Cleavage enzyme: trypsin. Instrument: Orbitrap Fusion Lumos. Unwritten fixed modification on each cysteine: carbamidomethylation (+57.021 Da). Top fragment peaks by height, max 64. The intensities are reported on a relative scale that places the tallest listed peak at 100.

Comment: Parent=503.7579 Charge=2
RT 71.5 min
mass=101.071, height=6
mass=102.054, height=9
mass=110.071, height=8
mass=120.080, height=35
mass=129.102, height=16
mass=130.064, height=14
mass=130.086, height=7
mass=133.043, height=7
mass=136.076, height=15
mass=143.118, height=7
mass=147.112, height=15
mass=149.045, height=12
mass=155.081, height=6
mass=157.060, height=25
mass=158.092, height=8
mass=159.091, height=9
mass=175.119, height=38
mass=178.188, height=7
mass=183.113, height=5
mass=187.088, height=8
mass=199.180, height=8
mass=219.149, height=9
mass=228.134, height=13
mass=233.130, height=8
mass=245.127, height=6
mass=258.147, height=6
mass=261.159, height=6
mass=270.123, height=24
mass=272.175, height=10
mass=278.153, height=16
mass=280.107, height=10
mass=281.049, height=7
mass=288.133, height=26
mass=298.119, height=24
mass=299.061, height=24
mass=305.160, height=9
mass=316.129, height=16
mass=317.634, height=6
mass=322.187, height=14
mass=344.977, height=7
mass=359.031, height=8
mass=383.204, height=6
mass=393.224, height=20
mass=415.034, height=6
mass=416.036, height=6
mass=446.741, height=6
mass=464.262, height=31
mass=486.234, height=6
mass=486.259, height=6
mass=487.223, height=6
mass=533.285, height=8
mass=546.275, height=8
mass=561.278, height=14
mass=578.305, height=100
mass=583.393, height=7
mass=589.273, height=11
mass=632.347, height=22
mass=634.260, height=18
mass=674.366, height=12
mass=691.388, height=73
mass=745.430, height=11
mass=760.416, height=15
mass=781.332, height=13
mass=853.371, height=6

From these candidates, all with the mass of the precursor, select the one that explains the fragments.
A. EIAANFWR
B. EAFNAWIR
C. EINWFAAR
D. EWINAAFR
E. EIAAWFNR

Candidate D, EWINAAFR. Counting the matched b and y ions gives 1 for A, 1 for B, 2 for C, 7 for D and 1 for E.

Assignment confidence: 99%
Fragment assignments:
102.054 → a1
120.080 → imm. F
158.092 → y1-NH3
159.091 → imm. W
175.119 → y1
228.134 → internal IN
288.133 → a2
298.119 → b2-H2O
305.160 → y2-NH3
316.129 → b2
322.187 → y2
393.224 → y3
464.262 → y4
561.278 → y5-NH3
578.305 → y5
674.366 → y6-NH3
691.388 → y6